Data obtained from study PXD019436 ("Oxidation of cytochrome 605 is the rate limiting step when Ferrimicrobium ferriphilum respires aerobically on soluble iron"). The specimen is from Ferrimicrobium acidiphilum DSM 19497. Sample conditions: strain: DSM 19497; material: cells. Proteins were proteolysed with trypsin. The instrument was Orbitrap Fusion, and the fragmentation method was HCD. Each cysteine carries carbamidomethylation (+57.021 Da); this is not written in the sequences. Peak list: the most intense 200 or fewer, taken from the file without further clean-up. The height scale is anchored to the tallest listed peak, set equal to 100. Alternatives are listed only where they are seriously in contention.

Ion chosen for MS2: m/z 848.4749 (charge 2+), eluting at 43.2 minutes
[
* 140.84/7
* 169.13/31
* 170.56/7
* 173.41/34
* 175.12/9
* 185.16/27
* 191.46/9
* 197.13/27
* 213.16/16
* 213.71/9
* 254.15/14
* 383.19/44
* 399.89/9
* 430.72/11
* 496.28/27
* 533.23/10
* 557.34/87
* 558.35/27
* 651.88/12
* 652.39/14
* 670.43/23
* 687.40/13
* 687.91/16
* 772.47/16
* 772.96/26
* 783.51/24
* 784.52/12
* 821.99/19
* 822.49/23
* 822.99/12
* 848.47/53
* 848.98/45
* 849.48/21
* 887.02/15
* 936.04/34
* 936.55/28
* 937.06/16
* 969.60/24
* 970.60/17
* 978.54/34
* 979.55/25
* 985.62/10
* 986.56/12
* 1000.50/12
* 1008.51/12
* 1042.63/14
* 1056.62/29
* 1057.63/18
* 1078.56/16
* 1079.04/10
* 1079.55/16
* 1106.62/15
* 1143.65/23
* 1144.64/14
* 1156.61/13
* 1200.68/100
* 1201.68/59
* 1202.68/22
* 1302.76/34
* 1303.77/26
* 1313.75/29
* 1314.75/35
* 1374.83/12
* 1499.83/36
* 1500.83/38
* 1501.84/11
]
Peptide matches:
* PVGEIGSSWLIPVVSR: high, 99%
Elemental formula: C78H126N20O22 | Monoisotopic mass: 1694.9356 Da | Share of listed intensity explained: 58% | Organism: Ferrimicrobium acidiphilum | Observed mass: 1694.935 Da | Residues whose order the peaks leave open: P1-V2, P12-S15
Fragment assignments:
ion	m/z
a2	169.13
y1	175.12
b2	197.13
b3	254.15
b4	383.19
b5	496.28
y5	557.34
y5 M+1	558.35
y6	670.43
y7	783.51
y7 M+1	784.52
precursor^2+	848.47
precursor^2+ M+1	848.98
precursor^2+ M+2	849.48
y8	969.60
y8 M+1	970.60
b10-H2O	1008.51
y9	1056.62
y9 M+1	1057.63
y10	1143.65
y11	1200.68
y11 M+1	1201.68
y11 M+2	1202.68
y12	1313.75
y12 M+1	1314.75
y14	1499.83
y14 M+1	1500.83
y14 M+2	1501.84